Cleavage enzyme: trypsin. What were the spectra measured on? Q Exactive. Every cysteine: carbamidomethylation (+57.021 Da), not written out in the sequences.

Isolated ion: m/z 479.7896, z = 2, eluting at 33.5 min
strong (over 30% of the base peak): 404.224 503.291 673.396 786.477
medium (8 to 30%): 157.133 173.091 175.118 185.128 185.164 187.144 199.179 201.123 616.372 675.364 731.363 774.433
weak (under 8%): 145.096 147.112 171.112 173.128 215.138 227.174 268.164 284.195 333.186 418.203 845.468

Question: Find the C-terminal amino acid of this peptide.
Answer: Arginine, written R.

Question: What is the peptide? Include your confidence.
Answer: ATLGLVAASR, probability 99%

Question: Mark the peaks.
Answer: 175.118 -> y1 +R; 333.186 -> y3 +AS; 404.224 -> y4 +A; 503.291 -> y5 +V; 616.372 -> y6 +L; 673.396 -> y7 +G; 786.477 -> y8 +L; 173.091 -> b2 +AT; 268.164 -> b3-H2O; 145.096 -> a2; 171.112 -> internal LG; 187.144 -> internal TL-CO; 215.138 -> internal TL; 284.195 -> internal LGL

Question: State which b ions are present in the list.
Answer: b2.

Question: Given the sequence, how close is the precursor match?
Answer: Expected m/z 479.7876; deviation +4.1 ppm.

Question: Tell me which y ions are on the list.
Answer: y1, y3, y4, y5, y6, y7 and y8.